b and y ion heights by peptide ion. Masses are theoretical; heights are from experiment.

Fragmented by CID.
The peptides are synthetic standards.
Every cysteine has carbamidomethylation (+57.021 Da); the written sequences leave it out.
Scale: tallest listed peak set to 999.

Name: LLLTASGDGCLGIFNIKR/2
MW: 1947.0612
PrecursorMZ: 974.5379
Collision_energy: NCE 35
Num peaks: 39
303.214 20 y2
340.259 10 b3
416.298 50 y3
441.307 30 b4
512.344 50 b5
530.341 110 y4
560.818 20 y9 2+
589.329 40 y10 2+
599.376 100 b6
646.843 20 y11 2+
656.398 20 b7
675.353 30 y12 2+
677.409 200 y5
718.869 120 y13 2+
754.388 90 y14 2+
771.425 260 b8
790.493 70 y6
804.912 230 y15 2+
828.446 90 b9
847.515 200 y7
861.454 290 y16 2+
887.482 30 b17 2+
917.996 200 y17 2+
960.599 140 y8
988.477 20 b10
1101.561 30 b11
1120.630 80 y9
1158.582 30 b12
1177.651 999 y10
1271.666 40 b13
1292.678 140 y11
1349.699 190 y12
1418.735 20 b14
1436.731 180 y13
1507.769 80 y14
1608.816 50 y15
1645.862 40 b16
1721.900 20 y16
1773.957 20 b17

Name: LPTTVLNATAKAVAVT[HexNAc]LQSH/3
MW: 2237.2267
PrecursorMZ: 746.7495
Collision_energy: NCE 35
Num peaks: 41
243.109 80 y2
312.192 40 b3
371.167 80 y3
413.239 70 b4
479.746 20 y7 2+
484.251 250 y4
512.308 210 b5
529.280 30 y8 2+
555.830 60 b11 2+
564.798 30 y9 2+
591.348 120 b12 2+
625.392 130 b6
640.882 549 b13 2+
664.364 110 y11 2+
676.401 110 b14 2+
714.888 160 y12 2+
725.935 220 b15 2+
739.435 110 b7
788.378 10 y5
807.428 160 y14 2+
810.472 70 b8
863.970 999 y15 2+
877.999 30 b16 2+
887.447 10 y6
911.520 40 b9
913.505 839 y16 2+
934.541 70 b17 2+
958.484 30 y7
964.028 290 y17 2+
982.557 80 b10
998.570 60 b18 2+
1014.552 470 y18 2+
1042.086 10 b19 2+
1063.079 90 y19 2+
1110.652 190 b11
1128.589 10 y9
1181.689 140 b12
1280.757 450 b13
1327.722 20 y11
1351.794 160 b14
1450.863 240 b15

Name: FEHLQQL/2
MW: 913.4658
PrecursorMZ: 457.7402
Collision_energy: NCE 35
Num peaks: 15
132.102 40 y1
260.160 260 y2
277.118 30 b2
319.685 20 y5 2+
328.164 50 b5 2+
384.206 150 y6 2+
388.219 60 y3
392.193 999 b6 2+
414.177 110 b3
501.303 40 y4
527.261 120 b4
638.362 70 y5
655.320 719 b5
767.405 30 y6
783.378 539 b6

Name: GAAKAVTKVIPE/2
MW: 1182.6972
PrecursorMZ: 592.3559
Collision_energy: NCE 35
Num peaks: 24
200.103 10 b3
245.113 490 y2
328.198 20 b4
358.197 40 y3
399.235 40 b5
413.761 30 b9 2+
457.266 20 y4
470.303 70 b10 2+
492.808 70 y9 2+
498.303 60 b6
518.829 100 b11 2+
528.327 200 y10 2+
563.845 90 y11 2+
585.361 50 y5
599.351 20 b7
686.408 80 y6
727.446 60 b8
785.477 70 y7
826.515 90 b9
856.514 80 y8
939.599 999 b10
984.609 20 y9
1036.651 20 b11
1055.646 10 y10

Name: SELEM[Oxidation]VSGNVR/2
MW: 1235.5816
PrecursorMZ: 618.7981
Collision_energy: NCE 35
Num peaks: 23
175.119 20 y1
217.082 100 b2
274.187 90 y2
316.180 10 y6 2+
330.166 100 b3
388.230 70 y3
389.697 50 y7 2+
445.252 509 y4
454.219 70 y8 2+
459.209 110 b4
510.761 809 y9 2+
532.284 999 y5
575.282 20 y10 2+
606.244 110 b5
631.352 370 y6
705.312 350 b6
778.388 440 y7
792.344 190 b7
849.366 30 b8
907.430 300 y8
963.409 60 b9
1020.514 140 y9
1062.477 110 b10

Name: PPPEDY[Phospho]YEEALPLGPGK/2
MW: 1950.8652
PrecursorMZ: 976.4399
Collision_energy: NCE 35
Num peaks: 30
301.187 70 y3
358.208 190 y4
421.208 60 b4
441.258 20 y9 2+
471.293 50 y5
536.235 140 b5
568.345 999 y6
681.429 170 y7
708.826 20 y12 2+
752.466 160 y8
766.339 10 y13 2+
779.265 50 b6
830.861 80 y14 2+
879.387 310 y15 2+
881.509 130 y9
927.914 569 y16 2+
942.328 60 b7
1010.552 60 y10
1071.371 110 b8
1173.615 70 y11
1200.413 150 b9
1271.450 230 b10
1384.534 789 b11
1416.645 180 y12
1481.587 20 b12
1531.672 110 y13
1594.671 110 b13
1651.693 70 b14
1757.767 70 y15
1805.767 10 b16

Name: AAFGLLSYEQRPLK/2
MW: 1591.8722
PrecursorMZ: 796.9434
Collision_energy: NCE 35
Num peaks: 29
347.171 60 b4
357.250 110 y3
460.255 150 b5
467.261 20 y7 2+
510.777 20 y8 2+
513.351 170 y4
567.319 60 y9 2+
573.340 80 b6
618.822 30 b11 2+
623.861 110 y10 2+
641.409 330 y5
652.372 130 y11 2+
660.372 50 b7
667.349 20 b12 2+
723.891 10 b13 2+
725.906 280 y12 2+
761.425 90 y13 2+
770.452 290 y6
823.435 10 b8
933.515 380 y7
952.477 40 b9
1020.547 999 y8
1080.536 20 b10
1133.631 519 y9
1236.637 260 b11
1246.715 40 y10
1303.737 70 y11
1446.774 60 b13
1450.805 10 y12

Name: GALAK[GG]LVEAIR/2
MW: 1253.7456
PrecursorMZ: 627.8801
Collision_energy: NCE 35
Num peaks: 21
242.150 100 b3
288.203 180 y2
313.187 90 b4
359.240 589 y3
471.790 190 y7 2+
484.282 20 b9 2+
488.283 979 y4
507.309 639 y8 2+
555.325 490 b5
563.851 739 y9 2+
587.351 679 y5
599.369 130 y10 2+
668.409 380 b6
700.435 819 y6
767.477 629 b7
896.520 410 b8
942.573 410 y7
967.557 220 b9
1013.610 170 y8
1080.641 999 b10
1126.694 20 y9

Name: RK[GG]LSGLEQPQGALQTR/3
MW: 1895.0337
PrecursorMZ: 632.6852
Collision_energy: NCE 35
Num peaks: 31
276.167 40 y2
385.238 30 b6 2+
387.217 20 y7 2+
399.246 10 b2
404.225 70 y3
435.743 999 y8 2+
449.759 110 b7 2+
499.773 80 y9 2+
512.330 10 b3
513.788 669 b8 2+
517.309 90 y4
562.315 50 b9 2+
564.294 30 y10 2+
588.346 40 y5
599.362 20 b4
620.836 140 y11 2+
626.344 110 b10 2+
645.368 180 y6
654.855 60 b11 2+
656.384 20 b5
690.373 120 b12 2+
692.863 10 y13 2+
746.915 100 b13 2+
769.468 90 b6
773.426 50 y7
810.944 110 b14 2+
861.468 40 b15 2+
870.479 500 y8
898.510 90 b7
998.538 30 y9
1026.569 330 b8

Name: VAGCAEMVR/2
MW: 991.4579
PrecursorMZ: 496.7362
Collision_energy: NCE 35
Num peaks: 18
171.113 160 b2
175.119 100 y1
228.134 40 b3
274.187 70 y2
383.173 40 y6 2+
388.165 100 b4
405.228 120 y3
411.683 240 y7 2+
447.202 170 y8 2+
459.202 80 b5
534.270 190 y4
588.245 60 b6
605.308 310 y5
719.285 50 b7
765.338 90 y6
818.354 150 b8
822.360 999 y7
893.397 140 y8

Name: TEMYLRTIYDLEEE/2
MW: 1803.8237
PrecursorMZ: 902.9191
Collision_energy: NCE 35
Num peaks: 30
277.103 50 y2
362.138 20 b3
406.146 110 y3
504.763 10 b8 2+
519.230 140 y4
525.201 20 b4
634.257 230 y5
638.285 30 b5
640.822 40 y10 2+
643.808 80 b10 2+
700.350 140 b11 2+
722.354 30 y11 2+
764.871 330 b12 2+
787.874 100 y12 2+
794.387 250 b6
797.320 549 y6
829.393 559 b13 2+
852.395 20 y13 2+
895.434 30 b7
1008.518 999 b8
1011.452 110 y8
1167.553 140 y9
1171.582 869 b9
1280.637 110 y10
1286.609 410 b10
1399.693 729 b11
1443.700 50 y11
1528.735 629 b12
1574.741 30 y12
1657.778 10 b13